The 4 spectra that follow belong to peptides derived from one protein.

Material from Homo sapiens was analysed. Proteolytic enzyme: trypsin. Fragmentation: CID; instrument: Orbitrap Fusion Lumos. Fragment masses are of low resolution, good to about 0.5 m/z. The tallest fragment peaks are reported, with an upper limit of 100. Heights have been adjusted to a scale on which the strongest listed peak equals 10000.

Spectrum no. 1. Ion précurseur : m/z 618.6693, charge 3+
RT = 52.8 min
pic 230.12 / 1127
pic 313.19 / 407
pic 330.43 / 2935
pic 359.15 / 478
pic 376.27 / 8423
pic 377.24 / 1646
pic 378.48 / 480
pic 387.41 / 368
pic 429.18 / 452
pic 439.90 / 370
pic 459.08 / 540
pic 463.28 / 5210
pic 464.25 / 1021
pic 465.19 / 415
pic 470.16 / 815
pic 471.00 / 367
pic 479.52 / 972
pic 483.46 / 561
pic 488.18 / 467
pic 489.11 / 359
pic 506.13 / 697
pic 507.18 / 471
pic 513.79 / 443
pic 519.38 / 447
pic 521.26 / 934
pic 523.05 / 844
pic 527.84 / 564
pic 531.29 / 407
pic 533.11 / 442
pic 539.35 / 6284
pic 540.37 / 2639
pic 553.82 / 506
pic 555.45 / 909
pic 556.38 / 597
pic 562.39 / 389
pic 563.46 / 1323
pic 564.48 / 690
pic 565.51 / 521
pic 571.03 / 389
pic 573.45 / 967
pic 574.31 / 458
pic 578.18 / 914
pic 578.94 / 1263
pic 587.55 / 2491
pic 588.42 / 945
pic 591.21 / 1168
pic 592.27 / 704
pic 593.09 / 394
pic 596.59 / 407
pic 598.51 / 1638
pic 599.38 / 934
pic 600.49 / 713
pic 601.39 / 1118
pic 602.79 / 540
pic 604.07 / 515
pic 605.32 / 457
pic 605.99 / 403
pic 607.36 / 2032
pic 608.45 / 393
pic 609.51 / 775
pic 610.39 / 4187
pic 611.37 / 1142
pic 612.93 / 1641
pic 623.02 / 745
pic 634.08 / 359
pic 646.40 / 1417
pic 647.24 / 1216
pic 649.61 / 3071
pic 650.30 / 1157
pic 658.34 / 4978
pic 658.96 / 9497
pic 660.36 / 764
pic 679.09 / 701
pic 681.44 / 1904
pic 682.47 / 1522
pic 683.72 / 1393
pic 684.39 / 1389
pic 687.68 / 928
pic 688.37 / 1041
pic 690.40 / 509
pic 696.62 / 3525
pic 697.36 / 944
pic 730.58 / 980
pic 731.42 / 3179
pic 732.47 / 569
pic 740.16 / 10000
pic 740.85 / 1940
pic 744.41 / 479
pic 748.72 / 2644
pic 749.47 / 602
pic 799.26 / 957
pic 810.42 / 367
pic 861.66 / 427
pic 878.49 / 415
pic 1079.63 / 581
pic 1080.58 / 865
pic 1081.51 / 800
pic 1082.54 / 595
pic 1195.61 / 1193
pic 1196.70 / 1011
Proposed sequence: GSLTEGALAHSGNPVSK[+229.1629]
Certainty: almost certain
Next best: n/a
Fragment matches:
| m/z | ion |
|---|---|
| 230.12 | a3 |
| 330.43 | y4++ |
| 359.15 | b4 |
| 376.27 | y1 |
| 377.24 | y1 M+1 |
| 463.28 | y2 |
| 464.25 | y2 M+1 |
| 470.16 | b5-H2O |
| 488.18 | b5 |
| 527.84 | y8++ |
| 562.39 | y3 |
| 563.46 | y9++ |
| 598.51 | b13++ |
| 612.93 | parent-H2O+++ |
| 683.72 | y12++ |
| 696.62 | b15++ |
| 740.16 | b16++ |
| 748.72 | y13++ |
| 799.26 | y14++ |
| 1195.61 | b13 |
| 1196.70 | b13 M+1 |

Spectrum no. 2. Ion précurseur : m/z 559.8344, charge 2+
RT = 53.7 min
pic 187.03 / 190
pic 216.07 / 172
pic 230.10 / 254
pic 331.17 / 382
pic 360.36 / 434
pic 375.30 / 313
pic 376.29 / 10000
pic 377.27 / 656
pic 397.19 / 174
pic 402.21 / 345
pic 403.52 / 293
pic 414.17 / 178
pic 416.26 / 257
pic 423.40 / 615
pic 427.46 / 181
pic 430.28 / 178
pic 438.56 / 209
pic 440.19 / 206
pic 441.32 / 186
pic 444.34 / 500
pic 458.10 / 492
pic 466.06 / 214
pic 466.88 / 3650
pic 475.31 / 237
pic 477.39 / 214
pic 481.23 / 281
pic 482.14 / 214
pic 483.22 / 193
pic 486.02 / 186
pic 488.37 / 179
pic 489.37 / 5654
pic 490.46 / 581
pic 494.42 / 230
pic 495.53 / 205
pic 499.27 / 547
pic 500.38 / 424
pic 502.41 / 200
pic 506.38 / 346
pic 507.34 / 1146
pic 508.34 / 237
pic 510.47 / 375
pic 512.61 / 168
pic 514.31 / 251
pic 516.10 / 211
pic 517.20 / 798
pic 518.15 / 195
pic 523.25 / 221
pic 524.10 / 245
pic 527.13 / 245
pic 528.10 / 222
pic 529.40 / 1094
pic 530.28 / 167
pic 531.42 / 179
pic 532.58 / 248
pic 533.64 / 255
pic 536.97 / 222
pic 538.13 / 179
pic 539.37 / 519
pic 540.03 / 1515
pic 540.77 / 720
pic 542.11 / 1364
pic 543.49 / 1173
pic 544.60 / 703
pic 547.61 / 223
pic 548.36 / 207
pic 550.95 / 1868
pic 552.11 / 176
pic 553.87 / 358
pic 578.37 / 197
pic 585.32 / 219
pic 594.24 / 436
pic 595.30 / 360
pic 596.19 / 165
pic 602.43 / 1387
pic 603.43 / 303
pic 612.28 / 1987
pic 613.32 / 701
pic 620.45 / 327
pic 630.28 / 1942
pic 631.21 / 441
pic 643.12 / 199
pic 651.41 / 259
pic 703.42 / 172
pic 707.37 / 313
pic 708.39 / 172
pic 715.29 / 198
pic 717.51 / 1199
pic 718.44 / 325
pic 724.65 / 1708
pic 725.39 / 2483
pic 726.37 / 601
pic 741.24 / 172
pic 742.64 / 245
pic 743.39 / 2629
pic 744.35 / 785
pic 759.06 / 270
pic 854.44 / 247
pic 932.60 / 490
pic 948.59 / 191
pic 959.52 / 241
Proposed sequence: SVSQDLIK[+229.1629]
Certainty: almost certain
Next best: n/a
Fragment matches:
| m/z | ion |
|---|---|
| 376.29 | y1 |
| 377.27 | y1 M+1 |
| 402.21 | b4 |
| 466.88 | y6++ |
| 489.37 | y2 |
| 490.46 | y2 M+1 |
| 499.27 | b5-H2O |
| 507.34 | y7-H2O++ |
| 517.20 | b5 |
| 518.15 | b5 M+1 |
| 550.95 | parent-H2O++ |
| 602.43 | y3 |
| 603.43 | y3 M+1 |
| 612.28 | b6-H2O |
| 630.28 | b6 |
| 631.21 | b6 M+1 |
| 717.51 | y4 |
| 718.44 | y4 M+1 |
| 725.39 | b7-H2O |
| 743.39 | b7 |
| 744.35 | b7 M+1 |
| 932.60 | y6 |

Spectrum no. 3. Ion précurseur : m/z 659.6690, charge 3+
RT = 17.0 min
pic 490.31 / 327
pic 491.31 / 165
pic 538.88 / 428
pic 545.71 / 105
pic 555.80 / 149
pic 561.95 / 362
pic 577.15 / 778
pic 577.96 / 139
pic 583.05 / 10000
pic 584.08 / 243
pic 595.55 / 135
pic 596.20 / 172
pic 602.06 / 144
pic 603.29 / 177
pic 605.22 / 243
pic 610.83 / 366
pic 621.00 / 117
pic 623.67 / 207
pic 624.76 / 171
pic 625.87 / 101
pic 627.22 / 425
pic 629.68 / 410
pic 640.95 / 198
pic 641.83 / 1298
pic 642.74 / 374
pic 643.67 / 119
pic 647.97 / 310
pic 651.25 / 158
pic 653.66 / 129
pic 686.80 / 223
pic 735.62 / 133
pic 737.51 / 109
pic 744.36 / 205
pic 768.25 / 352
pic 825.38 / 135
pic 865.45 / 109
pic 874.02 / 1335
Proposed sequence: TEPNSQEDK[+229.1629]NDGGK[+229.1629]
Certainty: almost certain
Next best: n/a
Fragment matches:
| m/z | ion |
|---|---|
| 490.31 | y3 |
| 538.88 | y6++ |
| 583.05 | y12+++ |
| 605.22 | y4 |
| 686.80 | b10++ |
| 744.36 | b11++ |
| 874.02 | y12++ |

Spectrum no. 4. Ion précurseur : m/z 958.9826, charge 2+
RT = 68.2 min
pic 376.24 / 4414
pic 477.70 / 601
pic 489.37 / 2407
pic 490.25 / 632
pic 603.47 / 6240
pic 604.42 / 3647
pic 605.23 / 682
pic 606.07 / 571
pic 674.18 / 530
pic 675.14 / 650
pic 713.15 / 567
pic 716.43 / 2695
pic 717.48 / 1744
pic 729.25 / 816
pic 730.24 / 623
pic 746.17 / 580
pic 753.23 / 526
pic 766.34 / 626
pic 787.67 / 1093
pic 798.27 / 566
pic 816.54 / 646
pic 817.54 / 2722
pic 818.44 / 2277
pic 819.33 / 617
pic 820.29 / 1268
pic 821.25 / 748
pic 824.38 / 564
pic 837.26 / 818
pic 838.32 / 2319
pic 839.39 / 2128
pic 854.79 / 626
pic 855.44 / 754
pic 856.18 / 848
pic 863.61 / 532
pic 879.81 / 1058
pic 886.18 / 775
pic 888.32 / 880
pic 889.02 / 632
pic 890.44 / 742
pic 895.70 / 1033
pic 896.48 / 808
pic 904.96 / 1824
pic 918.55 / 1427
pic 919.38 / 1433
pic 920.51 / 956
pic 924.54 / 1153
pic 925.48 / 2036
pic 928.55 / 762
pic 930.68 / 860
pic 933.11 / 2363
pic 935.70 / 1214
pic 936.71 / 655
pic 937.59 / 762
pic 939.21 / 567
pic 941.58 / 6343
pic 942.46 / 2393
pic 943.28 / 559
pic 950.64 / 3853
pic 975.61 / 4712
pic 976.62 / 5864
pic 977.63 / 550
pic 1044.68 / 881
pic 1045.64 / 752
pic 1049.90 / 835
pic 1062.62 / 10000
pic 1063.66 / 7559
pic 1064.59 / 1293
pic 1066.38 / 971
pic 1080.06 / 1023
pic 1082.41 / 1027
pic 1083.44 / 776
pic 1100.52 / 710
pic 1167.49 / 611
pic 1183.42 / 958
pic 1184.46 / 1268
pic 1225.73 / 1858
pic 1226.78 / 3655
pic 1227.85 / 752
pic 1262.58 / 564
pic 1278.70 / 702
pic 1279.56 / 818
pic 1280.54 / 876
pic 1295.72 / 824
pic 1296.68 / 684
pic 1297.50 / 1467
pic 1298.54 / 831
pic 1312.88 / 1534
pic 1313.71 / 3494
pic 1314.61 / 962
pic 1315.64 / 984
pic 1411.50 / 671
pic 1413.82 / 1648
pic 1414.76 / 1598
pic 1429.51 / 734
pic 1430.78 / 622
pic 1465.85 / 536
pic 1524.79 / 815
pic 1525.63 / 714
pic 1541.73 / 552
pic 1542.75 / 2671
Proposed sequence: AANSC[+57.0215]TSYSGTTLNLK[+229.1629]
Certainty: almost certain
Next best: n/a
Fragment matches:
| m/z | ion |
|---|---|
| 376.24 | y1 |
| 489.37 | y2 |
| 490.25 | y2 M+1 |
| 603.47 | y3 |
| 605.23 | b6 |
| 674.18 | b7-H2O |
| 675.14 | b7-NH3 |
| 716.43 | y4 |
| 787.67 | y12++ |
| 817.54 | y5 |
| 837.26 | b8-H2O |
| 838.32 | b8-NH3 |
| 855.44 | b8 |
| 918.55 | y6 |
| 975.61 | y7 |
| 1044.68 | y8-H2O |
| 1062.62 | y8 |
| 1063.66 | y8 M+1 |
| 1082.41 | b11-H2O |
| 1100.52 | b11 |
| 1183.42 | b12-H2O |
| 1184.46 | b12-NH3 |
| 1225.73 | y9 |
| 1295.72 | y10-NH3 |
| 1297.50 | b13-NH3 |
| 1298.54 | b13-NH3 M+1 |
| 1312.88 | y10 |
| 1411.50 | b14-NH3 |
| 1413.82 | y11 |
| 1414.76 | y11 M+1 |
| 1541.73 | b15 |

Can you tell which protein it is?
LIM and calponin homology domains-containing protein 1 (LIMCH1, Q9UPQ0).

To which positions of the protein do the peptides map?
AANSCTSYSGTTLNLK (136-151), SVSQDLIK (377-384), TEPNSQEDKNDGGK (633-646), GSLTEGALAHSGNPVSK (897-913).

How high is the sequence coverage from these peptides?
55/1083 residues (5%).